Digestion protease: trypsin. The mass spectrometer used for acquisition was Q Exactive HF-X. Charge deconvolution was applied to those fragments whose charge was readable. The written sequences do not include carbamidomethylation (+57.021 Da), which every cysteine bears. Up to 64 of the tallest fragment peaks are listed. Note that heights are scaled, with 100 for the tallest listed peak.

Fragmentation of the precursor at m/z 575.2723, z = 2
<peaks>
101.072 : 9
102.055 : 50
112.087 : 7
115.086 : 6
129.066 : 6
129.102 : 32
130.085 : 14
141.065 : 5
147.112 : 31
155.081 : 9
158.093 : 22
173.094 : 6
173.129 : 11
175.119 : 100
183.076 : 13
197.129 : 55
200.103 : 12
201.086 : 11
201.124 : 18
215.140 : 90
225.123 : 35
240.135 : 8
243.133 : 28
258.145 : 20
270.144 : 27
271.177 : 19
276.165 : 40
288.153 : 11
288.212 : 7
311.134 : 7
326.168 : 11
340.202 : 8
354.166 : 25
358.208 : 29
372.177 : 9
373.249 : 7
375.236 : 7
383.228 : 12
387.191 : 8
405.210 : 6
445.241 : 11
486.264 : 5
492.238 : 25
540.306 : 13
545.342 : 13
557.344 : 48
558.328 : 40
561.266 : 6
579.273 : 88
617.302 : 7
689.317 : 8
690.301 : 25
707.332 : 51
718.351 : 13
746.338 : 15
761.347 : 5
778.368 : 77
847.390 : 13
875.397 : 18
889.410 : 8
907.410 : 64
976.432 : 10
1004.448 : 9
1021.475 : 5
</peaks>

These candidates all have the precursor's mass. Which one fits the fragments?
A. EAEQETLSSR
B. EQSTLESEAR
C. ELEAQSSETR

ELEAQSSETR, choice C. Per candidate, the matched b and y ions number 2 for A, 1 for B and 11 for C.

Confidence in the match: very strong, 99%
Labelled peaks: 175.119 y1, 215.140 a2, 579.273 y5, 778.368 y7, 907.410 y8, 707.332 y6, 102.055 a1, 276.165 y2, 225.123 b2-H2O, 243.133 b2, 354.166 y6++, 492.238 y4, 690.301 y6-NH3, 158.093 y1-NH3, 183.076 int EA-H2O, 200.103 int AQ, 201.086 int EA, 101.072 Q immonium, 372.177 b3, 689.317 y6-H2O, 889.410 y8-H2O, 112.087 R-NH3 immonium, 405.210 y3, 561.266 y5-H2O, 173.094 int EA-CO, 761.347 y7-NH3